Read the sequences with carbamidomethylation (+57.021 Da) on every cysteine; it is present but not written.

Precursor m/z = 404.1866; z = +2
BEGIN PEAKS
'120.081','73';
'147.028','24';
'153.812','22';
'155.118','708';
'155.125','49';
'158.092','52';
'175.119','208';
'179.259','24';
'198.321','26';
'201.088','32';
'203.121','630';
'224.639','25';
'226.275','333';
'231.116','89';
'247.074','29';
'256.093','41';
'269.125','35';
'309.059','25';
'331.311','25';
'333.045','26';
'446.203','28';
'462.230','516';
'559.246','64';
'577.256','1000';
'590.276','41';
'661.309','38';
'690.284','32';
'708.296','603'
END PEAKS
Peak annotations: 175.119 is y1 | 462.230 is y4 | 577.256 is y5 | 708.296 is y6 | 231.116 is b2 | 158.092 is y1-NH3 | 559.246 is y5-H2O | 690.284 is y6-H2O | 203.121 is a2 | 201.088 is internal AE | 247.074 is internal MD
Putative peptide: VMDSAER (very high, 99%)
Precursor mass error: -0.7 ppm | Backbone bonds with an ion: 4 of 6 | Species: Chlamydomonas reinhardtii | Precursor neutral mass: 806.359 Da | Residues whose order the peaks leave open: S4-E6

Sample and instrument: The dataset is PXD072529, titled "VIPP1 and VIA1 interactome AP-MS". Organisms in this study: Synechocystis sp. PCC 6803 and Chlamydomonas reinhardtii. Conditions of this sample: extract: co-immunoprecipitation eluate, in-gel trypsin digest. Peptides were generated by digestion with trypsin. The technique used to fragment the peptides was HCD.